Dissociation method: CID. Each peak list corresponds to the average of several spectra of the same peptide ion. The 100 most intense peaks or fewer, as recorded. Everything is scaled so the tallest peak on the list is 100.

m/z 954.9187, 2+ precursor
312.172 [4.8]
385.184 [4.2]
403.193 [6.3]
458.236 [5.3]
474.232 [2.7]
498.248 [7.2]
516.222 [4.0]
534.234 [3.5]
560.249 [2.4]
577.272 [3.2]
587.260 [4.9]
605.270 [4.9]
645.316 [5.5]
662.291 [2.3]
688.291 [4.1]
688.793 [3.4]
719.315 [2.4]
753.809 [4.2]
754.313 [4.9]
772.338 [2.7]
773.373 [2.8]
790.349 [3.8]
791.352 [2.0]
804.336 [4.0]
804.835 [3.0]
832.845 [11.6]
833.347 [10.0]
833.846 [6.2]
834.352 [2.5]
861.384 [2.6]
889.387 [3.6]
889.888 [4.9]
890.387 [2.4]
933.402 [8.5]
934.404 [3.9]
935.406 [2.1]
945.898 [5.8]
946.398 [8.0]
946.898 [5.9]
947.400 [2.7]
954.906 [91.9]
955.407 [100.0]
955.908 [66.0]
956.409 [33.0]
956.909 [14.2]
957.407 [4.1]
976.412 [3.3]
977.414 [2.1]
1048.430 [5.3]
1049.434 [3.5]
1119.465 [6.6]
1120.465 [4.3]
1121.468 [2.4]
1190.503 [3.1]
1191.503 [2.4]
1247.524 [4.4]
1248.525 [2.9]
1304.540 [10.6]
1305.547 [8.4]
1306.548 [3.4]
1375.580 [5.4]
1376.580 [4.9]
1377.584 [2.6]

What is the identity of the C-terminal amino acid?
R = arginine.

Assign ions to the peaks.
y2	312.17
b4-H2O	385.18
b4	403.19
y3	498.25
b5-H2O	516.22
b5	534.23
a6	577.27
b6-H2O	587.26
b6	605.27
y4	645.32
b7	662.29
y12++	688.29
y12++ 13C	688.79
b8	719.32
y13++	753.81
y13++ 13C	754.31
b9-H2O	772.34
y5	773.37
b9	790.35
b9 13C	791.35
y14++	804.34
y14++ 13C	804.84
y15++	832.85
y15++ 13C	833.35
y15++ 13C2	833.85
y15++ 13C3	834.35
b10	861.38
y16++	889.39
y16++ 13C	889.89
y16++ 13C2	890.39
y6	933.40
y6 13C	934.40
y6 13C2	935.41
prec-H2O++	945.90
prec-NH3++	946.40
prec-NH3++ 13C	946.90
prec-NH3++ 13C2	947.40
prec++	954.91
prec++ 13C	955.41
prec++ 13C2	955.91
prec++ 13C3	956.41
b11	976.41
b11 13C	977.41
y7	1048.43
y7 13C	1049.43
y8	1119.47
y8 13C	1120.47
y8 13C2	1121.47
y9	1190.50
y9 13C	1191.50
y10	1247.52
y10 13C	1248.53
y11	1304.54
y11 13C	1305.55
y11 13C2	1306.55
y12	1375.58
y12 13C	1376.58
y12 13C2	1377.58

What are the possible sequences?
MLGTMAGGAADC[Carbamidomethyl]QFWHR
Reliability: 99%

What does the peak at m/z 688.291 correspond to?
The ion y12++ accounts for m/z 688.291: the last 12 residues (AGGAADCQFWHR), charge 2+.

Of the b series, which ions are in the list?
b4, b5, b6, b7, b8, b9, b10 and b11.

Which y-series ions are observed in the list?
y2, y3, y4, y5, y6, y7, y8, y9, y10, y11, y12, y13, y14, y15 and y16.